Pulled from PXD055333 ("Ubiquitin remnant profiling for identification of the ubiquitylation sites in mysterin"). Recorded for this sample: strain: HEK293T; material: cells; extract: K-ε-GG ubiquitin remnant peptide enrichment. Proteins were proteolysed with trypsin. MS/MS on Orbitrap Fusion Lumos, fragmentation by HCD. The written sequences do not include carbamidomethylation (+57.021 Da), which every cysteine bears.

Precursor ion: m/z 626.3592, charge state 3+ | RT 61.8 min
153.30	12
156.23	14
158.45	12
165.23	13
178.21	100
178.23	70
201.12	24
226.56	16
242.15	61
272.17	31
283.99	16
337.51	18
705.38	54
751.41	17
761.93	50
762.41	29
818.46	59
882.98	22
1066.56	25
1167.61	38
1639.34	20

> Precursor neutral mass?
1876.056 Da [(m/z − 1.00728) × 3].

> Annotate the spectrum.
y2+ +PR (272.17) | y6+ (751.41) | y9+ +SEV (1066.56) | y10+ +T (1167.61) | y11++ +K[+114.0429] (705.38) | y12++ +L (761.93) | y13++ +I (818.46) | b2+ +IQ (242.15) | internal-VT (201.12)

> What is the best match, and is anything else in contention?
  IQILK[+114.0429]TSEVTQHLPR (99%)

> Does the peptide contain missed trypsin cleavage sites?
There are none.

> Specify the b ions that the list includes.
b2.

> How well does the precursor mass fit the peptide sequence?
The mass error is +1.5 ppm, as the calculated m/z is 626.3583.

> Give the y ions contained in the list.
y2, y6, y9, y10, y11, y12 and y13.